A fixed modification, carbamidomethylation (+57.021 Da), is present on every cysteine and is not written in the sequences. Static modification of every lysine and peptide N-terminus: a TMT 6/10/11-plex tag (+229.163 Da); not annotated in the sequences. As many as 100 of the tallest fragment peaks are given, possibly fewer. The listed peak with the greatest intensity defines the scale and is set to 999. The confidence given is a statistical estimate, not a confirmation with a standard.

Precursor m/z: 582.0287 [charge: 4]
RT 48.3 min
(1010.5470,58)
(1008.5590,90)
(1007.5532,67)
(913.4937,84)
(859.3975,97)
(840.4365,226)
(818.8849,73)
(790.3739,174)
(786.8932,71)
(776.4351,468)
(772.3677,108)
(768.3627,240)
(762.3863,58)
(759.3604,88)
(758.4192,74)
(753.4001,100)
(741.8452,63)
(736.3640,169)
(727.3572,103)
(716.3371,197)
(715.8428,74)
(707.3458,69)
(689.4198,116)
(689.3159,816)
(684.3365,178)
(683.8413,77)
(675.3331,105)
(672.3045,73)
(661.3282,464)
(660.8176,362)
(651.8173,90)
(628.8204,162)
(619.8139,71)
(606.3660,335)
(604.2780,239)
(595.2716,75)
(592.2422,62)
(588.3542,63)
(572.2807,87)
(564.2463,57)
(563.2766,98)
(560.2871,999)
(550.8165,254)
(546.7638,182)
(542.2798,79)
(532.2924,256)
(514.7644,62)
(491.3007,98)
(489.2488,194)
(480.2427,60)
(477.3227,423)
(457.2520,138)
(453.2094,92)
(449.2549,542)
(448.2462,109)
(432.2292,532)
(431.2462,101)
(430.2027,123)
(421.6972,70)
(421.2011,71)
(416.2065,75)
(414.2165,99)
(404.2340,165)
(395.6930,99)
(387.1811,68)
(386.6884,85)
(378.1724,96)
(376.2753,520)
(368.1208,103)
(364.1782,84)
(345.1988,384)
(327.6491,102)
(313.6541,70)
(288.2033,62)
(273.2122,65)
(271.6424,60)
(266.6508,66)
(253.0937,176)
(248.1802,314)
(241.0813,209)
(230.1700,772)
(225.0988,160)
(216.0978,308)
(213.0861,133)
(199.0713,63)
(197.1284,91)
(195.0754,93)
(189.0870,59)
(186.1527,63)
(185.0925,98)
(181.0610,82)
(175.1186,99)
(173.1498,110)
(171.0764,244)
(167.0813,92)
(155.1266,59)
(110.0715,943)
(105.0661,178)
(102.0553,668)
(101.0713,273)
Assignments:
560.2871: b3
110.0715: H immonium
230.1700: intact tag
102.0553: E immonium
432.2292: b2
376.2753: y1
776.4351: y5-CH4SO
477.3227: y2
345.1988: b1
660.8176: y9²⁺
606.3660: y3
216.0978: internal SQ
101.0713: Q immonium
532.2924: a3
171.0764: internal TS-H2O
768.3627: y11²⁺
604.2780: y8²⁺
840.4365: y5
716.3371: y10-NH3²⁺
489.2488: y6²⁺
546.7638: y7²⁺
253.0937: internal DH
790.3739: b5
736.3640: y11-CH4SO²⁺
404.2340: a2
628.8204: y9-CH4SO²⁺
225.0988: internal HS
457.2520: y6-CH4SO²⁺
772.3677: b5-H2O
368.1208: internal DDH
753.4001: y4
414.2165: b2-H2O
859.3975: b6-H2O
651.8173: y9-H2O²⁺
759.3604: y11-H2O²⁺
572.2807: y8-CH4SO²⁺
913.4937: y6-CH4SO
542.2798: b3-H2O
595.2716: y8-H2O²⁺
715.8428: y10-H2O²⁺
818.8849: y12²⁺
672.3045: b4-NH3
786.8932: y12-CH4SO²⁺
588.3542: y3-H2O
514.7644: y7-CH4SO²⁺
480.2427: y6-H2O²⁺
189.0870: internal TS
762.3863: a5
Possible identities:
1. DSQETSQLDDHSM(ox)ETK [almost certain, 99%]
PTMs: oxidation on M13
Bonds covered: 14 of 15
Measured neutral mass: 2324.086 Da

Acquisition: Species sampled: Canis lupus familiaris. Recorded for this sample: material: cerebrospinal fluid; multiplexed groups: intervertebral disc herniation and healthy control, with pooled internal standard. Protease: trypsin. Data were collected on Q Exactive Plus.